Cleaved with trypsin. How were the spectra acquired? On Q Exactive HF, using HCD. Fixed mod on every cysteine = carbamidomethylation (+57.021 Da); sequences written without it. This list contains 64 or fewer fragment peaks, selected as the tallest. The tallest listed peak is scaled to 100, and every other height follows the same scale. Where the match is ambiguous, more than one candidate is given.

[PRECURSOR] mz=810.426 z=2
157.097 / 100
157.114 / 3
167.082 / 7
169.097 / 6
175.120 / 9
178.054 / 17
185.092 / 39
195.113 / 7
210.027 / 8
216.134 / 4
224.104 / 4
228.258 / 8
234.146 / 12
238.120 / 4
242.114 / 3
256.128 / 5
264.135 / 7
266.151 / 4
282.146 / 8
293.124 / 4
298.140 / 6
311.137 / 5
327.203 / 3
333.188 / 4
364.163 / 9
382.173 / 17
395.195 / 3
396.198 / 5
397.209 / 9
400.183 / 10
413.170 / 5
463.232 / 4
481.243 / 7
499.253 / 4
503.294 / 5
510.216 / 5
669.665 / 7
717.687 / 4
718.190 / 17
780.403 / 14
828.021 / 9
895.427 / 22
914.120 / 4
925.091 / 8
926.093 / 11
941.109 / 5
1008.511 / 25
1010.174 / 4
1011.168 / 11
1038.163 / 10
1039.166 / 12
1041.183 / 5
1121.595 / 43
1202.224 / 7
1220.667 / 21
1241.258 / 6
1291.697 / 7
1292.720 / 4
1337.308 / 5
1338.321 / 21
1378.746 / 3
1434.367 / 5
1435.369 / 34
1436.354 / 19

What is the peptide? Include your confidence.
- SGPSAVLLDNYGISAR [0.99]

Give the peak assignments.
175.12 is y1; 333.19 is y3; 503.29 is y5; 780.40 is y7; 895.43 is y8; 1008.51 is y9; 1121.60 is y10; 1220.67 is y11; 1291.70 is y12; 1378.75 is y13; 242.11 is b3; 400.18 is b5; 499.25 is b6; 224.10 is b3-H2O; 311.14 is b4-H2O; 382.17 is b5-H2O; 481.24 is b6-H2O; 238.12 is int(PSA-H2O); 256.13 is int(PSA)